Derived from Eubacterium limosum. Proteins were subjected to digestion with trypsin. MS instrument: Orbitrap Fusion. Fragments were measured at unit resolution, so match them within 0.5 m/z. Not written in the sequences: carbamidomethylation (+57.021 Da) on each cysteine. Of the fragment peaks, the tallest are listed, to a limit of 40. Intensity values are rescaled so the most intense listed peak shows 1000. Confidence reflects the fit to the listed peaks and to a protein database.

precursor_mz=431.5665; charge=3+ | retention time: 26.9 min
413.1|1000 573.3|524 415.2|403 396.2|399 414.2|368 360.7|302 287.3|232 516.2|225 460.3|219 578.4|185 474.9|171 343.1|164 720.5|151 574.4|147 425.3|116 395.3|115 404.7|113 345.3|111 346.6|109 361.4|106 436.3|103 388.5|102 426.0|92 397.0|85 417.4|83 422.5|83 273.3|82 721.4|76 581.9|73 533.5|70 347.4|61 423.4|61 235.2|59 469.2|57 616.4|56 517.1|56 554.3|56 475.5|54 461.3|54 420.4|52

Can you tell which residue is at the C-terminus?
Arginine, i.e. R.

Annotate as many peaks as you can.
345.3 = y3 +VAR | 460.3 = y4 +D | 578.4 = y10^2+ | 436.3 = b4 | 417.4 = b7^2+ +HFL | 474.9 = b8^2+ +D | 420.4 = y7-H2O^2+ | 287.3 = y5^2+ or b5^2+ | 360.7 = y6^2+ or b6^2+ | 573.3 = y5 or b5 | 720.5 = y6 or b6 | 461.3 = y4 isotope

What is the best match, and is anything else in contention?
HNLAHFLDVAR
Confidence: almost certain, 99%
Alternatives: none

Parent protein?
HD domain-containing protein (PTZ04_05620, A0ABT5UQC9), residues 36 to 46; the same sequence is also encoded elsewhere (other genes: 2).